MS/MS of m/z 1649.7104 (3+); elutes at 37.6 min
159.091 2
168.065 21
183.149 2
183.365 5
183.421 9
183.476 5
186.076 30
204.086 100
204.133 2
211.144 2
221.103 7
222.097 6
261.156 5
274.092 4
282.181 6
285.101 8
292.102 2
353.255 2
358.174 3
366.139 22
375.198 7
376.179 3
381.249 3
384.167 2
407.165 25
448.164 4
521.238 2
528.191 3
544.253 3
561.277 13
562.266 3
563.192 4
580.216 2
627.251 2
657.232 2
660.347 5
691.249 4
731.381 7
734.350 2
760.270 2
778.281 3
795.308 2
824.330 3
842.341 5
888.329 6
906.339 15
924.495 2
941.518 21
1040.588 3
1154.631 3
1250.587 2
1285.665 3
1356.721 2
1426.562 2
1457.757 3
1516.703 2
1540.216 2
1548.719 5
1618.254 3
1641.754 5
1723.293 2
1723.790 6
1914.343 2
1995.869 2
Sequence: M[Oxidation]HYDQSQPPYYNVTAMNVPIAVWNGGK plus an N-glycan near 1851 Da; its composition is open
Posterior probability: 0.90
Also possible: none
Observed mass: 4946.109 Da
Peaks accounted for:
159.091 2 immonium W
168.065 21 oxonium HexNAc-2H2O
183.149 2 int. PI-CO
183.365 5 ?
183.421 9 ?
183.476 5 ?
186.076 30 oxonium HexNAc-H2O
204.086 100 oxonium HexNAc
204.133 2 y2
211.144 2 int. PI
221.103 7 b2-CH4SO
222.097 6 ?
261.156 5 y3
274.092 4 ?
282.181 6 int. PIA
285.101 8 b2
292.102 2 ?
353.255 2 ?
358.174 3 y4-NH3
366.139 22 oxonium HexHexNAc
375.198 7 y4
376.179 3 ?
381.249 3 int. VPIA
384.167 2 b3-CH4SO
407.165 25 ?
448.164 4 b3
521.238 2 int. PPYY
528.191 3 oxonium Hex2HexNAc
544.253 3 y5-NH3
561.277 13 y5
562.266 3 ?
563.192 4 b4
580.216 2 ?
627.251 2 b5-CH4SO
657.232 2 ?
660.347 5 y6
691.249 4 b5
731.381 7 y7
734.350 2 int. PPYYNV
760.270 2 b6-H2O
778.281 3 b6
795.308 2 ?
824.330 3 ?
842.341 5 b7-CH4SO
888.329 6 b7-H2O
906.339 15 b7
924.495 2 y9-NH3
941.518 21 y9
1040.588 3 y10
1154.631 3 y11
1250.587 2 ?
1285.665 3 y12
1356.721 2 ?
1426.562 2 b11
1457.757 3 y14
1516.703 2 ?
1540.216 2 ?
1548.719 5 Y0++
1618.254 3 ?
1641.754 5 ?
1723.293 2 Y1+Fuc++
1723.790 6 Y1+Fuc++ 13C
1914.343 2 ?
1995.869 2 ?

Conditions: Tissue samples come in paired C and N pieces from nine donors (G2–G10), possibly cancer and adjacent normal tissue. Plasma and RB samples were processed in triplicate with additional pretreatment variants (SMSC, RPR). Digested with trypsin. Method used for fragmentation: HCD.